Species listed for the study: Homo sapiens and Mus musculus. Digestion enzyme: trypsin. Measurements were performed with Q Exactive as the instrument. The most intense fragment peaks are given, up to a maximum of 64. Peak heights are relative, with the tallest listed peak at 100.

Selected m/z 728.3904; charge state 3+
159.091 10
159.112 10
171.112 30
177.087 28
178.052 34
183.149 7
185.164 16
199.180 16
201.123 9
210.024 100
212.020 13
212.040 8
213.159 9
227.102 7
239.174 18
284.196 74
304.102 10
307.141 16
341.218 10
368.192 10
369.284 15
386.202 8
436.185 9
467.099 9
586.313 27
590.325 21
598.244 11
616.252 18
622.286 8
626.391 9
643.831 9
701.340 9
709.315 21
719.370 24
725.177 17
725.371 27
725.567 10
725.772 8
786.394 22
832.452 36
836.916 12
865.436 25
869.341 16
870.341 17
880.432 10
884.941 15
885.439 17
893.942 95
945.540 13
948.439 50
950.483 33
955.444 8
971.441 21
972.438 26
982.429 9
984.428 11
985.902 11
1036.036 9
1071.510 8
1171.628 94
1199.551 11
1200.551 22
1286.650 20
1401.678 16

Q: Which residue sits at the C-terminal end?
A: The residue is lysine (K).

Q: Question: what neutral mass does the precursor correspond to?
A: Mass (neutral) 2182.149 Da, computed as (m/z − 1.00728) × 3.

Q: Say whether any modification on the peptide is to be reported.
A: Modifications to report: none.

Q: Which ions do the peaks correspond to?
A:
* 590.325 = y5+
* 719.370 = y6+ +E
* 832.452 = y7+ +L
* 945.540 = y8+ +I
* 1171.628 = y10+ +PE
* 586.313 = y10++
* 1286.650 = y11+ +D
* 643.831 = y11++
* 1401.678 = y12+ +D
* 701.340 = y12++
* 786.394 = y14++ +GL
* 836.916 = y15++ +T
* 865.436 = y16++ +G
* 893.942 = y17++ +G
* 950.483 = y18++ +I
* 171.112 = b2+ +IG
* 284.196 = b3+ +I
* 884.941 = y17-H2O++
* 885.439 = y17-NH3++
* 227.102 = int. PE
* 341.218 = int. GIIG

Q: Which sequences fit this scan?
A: IGIIGGTGLDDPEILEGRTEK - 99%
Probable second peptide in the scan: VLNDRDEEVELC(cam)SSVEC(cam)K (3+, m/z 727.67): b2+ 213.159, y2+ 307.141, y3+ 436.185, y5+ 622.286, y6+ 709.315, y7+ 869.341, b8+ 971.441, y8+ 982.429, b10+ 1199.551